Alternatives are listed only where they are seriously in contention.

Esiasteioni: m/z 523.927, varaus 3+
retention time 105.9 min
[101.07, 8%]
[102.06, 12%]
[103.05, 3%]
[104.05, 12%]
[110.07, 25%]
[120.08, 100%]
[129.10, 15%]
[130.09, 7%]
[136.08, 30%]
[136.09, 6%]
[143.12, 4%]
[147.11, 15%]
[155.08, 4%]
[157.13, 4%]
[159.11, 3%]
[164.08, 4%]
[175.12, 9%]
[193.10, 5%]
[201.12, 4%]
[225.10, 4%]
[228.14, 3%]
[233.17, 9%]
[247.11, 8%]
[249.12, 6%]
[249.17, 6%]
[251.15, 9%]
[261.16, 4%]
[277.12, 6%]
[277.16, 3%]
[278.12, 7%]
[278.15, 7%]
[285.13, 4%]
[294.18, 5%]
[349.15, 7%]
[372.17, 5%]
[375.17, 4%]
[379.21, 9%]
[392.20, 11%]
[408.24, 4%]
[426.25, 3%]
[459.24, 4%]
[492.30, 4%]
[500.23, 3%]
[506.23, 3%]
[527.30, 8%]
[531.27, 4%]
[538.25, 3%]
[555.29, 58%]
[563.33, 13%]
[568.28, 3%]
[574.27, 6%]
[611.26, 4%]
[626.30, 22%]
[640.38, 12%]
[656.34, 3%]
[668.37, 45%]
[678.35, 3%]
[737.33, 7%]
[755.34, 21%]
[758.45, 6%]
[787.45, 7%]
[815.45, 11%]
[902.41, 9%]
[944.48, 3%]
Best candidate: RPATELFEAYNMK
Probability: 99%
Could also be: nothing close
Molecular formula: C70H108N18O21S | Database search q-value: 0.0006 | Protein: Nucleolar complex protein 3 homolog (NOC3L, A0A8V0Z576) | Residues: 724-736 | Residues whose order the peaks leave open: R1-T4, A9-Y10
Peak labels:
- imm(E), 102.06
- imm(M), 104.05
- imm(F), 120.08
- y1-H2O, 129.10
- y1-NH3, 130.09
- imm(Y), 136.08
- y1, 147.11
- internal LF-CO, 233.17
- internal FE-CO, 249.12
- internal LF, 261.16
- internal FE, 277.12
- internal YN, 278.12
- y2, 278.15
- internal AYN, 349.15
- y3-NH3, 375.17
- y3, 392.20
- b4-H2O, 408.24
- b4, 426.25
- a5, 527.30
- b5, 555.29
- y5, 626.30
- a6, 640.38
- b6, 668.37
- y6-H2O, 737.33
- y6, 755.34
- a7, 787.45
- b7, 815.45
- y7, 902.41
- b8, 944.48

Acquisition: Sample conditions: organism: Gallus gallus; fraction: high-pH fraction 7. Enzyme used for proteolysis: trypsin. Fragmentation: HCD; instrument: Q Exactive.